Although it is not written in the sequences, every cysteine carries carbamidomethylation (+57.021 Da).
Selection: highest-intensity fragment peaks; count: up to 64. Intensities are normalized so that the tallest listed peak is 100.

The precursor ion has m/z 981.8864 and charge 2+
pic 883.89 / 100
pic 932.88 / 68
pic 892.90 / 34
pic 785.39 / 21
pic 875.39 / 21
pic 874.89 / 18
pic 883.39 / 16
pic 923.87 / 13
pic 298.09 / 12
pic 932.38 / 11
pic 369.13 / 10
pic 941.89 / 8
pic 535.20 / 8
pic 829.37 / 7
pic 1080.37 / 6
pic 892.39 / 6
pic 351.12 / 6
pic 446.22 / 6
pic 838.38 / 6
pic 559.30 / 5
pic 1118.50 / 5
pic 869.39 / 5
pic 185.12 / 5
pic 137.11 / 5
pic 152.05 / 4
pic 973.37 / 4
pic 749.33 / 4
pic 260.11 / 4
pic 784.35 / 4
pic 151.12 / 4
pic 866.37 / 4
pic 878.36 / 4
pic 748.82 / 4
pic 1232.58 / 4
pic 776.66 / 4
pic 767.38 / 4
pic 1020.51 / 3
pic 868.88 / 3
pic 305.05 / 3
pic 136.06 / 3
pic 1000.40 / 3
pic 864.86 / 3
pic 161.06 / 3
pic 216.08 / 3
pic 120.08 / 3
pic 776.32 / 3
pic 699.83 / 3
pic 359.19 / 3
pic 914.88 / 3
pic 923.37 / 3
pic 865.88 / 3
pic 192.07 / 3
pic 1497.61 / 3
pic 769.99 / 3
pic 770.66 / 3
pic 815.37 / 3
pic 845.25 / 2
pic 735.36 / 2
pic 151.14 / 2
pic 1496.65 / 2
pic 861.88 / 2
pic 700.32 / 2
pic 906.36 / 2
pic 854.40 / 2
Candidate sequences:
#1 HCAPS(ph)PDR(+10)S(ph)PELSSSR(+10) (almost certain)
Modifications: phosphorylation on S5, a heavy SILAC label on R8, phosphorylation on S9 and a heavy SILAC label on R16 | Formula: C59[13C]12H117N17[15N]8O33P2S | Mass error: -1.2 ppm | Intensity explained: 34% | Bonds covered: 8 of 15 | From protein: RNA-binding protein 15 (RBM15, Q96T37) | Location: 666-681
Peak identities: 185.12 = y1 | 298.09 = b2 | 351.12 = b3-H2O | 359.19 = y3 | 369.13 = b3 | 446.22 = y4 | 535.20 = b5-H3PO4 | 559.30 = y5 | 748.82 = y13-H3PO4++ | 749.33 = y13-H3PO4++ isotope | 767.38 = y7-H2O | 784.35 = y14-H3PO4++ | 785.39 = y7 | 845.25 = b7 | 932.88 = prec-H3PO4++ | 973.37 = prec-NH3++ | 1080.37 = b9-H3PO4 | 1118.50 = y9 | 1496.65 = y13-H3PO4

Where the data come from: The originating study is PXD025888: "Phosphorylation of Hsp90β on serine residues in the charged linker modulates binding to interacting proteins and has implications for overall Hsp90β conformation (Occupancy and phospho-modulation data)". The sample analysed here came from Homo sapiens. Instrument | Orbitrap Fusion.